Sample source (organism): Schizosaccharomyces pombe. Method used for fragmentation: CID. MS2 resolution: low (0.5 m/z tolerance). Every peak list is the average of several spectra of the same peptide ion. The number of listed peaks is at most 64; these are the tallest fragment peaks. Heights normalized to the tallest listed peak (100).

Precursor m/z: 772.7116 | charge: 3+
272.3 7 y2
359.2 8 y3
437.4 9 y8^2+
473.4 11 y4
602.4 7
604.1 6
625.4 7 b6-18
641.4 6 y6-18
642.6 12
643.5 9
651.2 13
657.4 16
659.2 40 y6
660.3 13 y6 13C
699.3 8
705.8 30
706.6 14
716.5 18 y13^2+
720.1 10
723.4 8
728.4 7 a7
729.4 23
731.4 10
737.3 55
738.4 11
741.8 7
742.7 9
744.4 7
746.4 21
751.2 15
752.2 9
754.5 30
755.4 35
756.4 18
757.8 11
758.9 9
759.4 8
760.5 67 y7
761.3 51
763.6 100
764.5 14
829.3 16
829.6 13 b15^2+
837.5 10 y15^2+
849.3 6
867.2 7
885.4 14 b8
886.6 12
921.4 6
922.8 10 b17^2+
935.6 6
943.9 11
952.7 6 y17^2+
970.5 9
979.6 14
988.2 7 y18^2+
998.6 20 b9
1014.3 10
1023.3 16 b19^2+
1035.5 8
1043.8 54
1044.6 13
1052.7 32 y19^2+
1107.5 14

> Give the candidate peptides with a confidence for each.
IVEATELEIDESNLTGENSPR
Probability: 99%

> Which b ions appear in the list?
b8, b9, b15, b17 and b19.